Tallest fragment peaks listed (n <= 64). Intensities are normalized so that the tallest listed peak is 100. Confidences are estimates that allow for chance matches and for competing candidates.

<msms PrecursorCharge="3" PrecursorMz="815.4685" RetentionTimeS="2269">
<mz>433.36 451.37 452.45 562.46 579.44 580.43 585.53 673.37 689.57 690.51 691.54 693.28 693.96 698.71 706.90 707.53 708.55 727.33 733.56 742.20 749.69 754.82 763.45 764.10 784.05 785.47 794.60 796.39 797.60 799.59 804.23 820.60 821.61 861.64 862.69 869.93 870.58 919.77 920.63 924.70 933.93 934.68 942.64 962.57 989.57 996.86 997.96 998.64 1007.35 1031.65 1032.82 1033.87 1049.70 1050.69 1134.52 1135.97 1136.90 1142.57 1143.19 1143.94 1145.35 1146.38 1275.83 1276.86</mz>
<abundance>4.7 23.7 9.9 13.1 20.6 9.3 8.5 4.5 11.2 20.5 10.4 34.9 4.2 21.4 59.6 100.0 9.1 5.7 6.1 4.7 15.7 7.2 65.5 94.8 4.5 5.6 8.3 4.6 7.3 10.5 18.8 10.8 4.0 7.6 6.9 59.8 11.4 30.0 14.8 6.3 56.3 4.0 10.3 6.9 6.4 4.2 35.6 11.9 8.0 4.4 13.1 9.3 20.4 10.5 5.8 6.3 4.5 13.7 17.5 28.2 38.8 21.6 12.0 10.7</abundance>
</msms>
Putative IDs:
1. (tmtpro)-QAQTQTSPEHLVLQQK(tmtpro) [0.99]
Mass error: +6.4 ppm
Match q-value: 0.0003
Protein: Cip1-interacting zinc finger protein (CIZ1, Q9ULV3)
Location: 344-359
Precursor neutral mass: 2443.384 Da
Stretches of unproven order: A2-T4, P8-E9
Fragment annotation: [(451.37, "y1"), (579.44, "y2"), (707.53, "y3"), (820.60, "y4"), (919.77, "y5"), (1032.82, "y6"), (585.53, "y7 2+"), (698.71, "y9 2+"), (742.20, "y10 2+"), (433.36, "b1"), (733.56, "b4"), (861.64, "b5"), (962.57, "b6"), (1049.70, "b7"), (1275.83, "b9"), (706.90, "b10 2+"), (763.45, "b11 2+"), (869.93, "b13 2+"), (933.93, "b14 2+"), (997.96, "b15 2+"), (562.46, "y2-NH3"), (690.51, "y3-NH3"), (1031.65, "b7-H2O"), (804.23, "b12-H2O 2+"), (924.70, "b14-H2O 2+"), (934.68, "a6"), (689.57, "y3-H2O or y9-H2O 2+"), (452.45, "y1 M+1"), (580.43, "y2 M+1"), (691.54, "y3-NH3 M+1"), (708.55, "y3 M+1"), (821.61, "y4 M+1"), (920.63, "y5 M+1"), (1033.87, "y6 M+1"), (1050.69, "b7 M+1"), (1276.86, "b9 M+1")]

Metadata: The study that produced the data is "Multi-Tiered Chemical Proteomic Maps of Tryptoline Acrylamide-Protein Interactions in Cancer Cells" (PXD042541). Biological source: Homo sapiens. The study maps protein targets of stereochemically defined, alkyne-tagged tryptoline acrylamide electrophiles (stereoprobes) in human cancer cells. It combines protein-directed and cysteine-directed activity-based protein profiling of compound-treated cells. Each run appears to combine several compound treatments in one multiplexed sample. Sample conditions: strain: Ramos; material: cells. Cleavage enzyme: trypsin. Fragmentation was done with CID. Fragment m/z values are accurate only to about 0.5.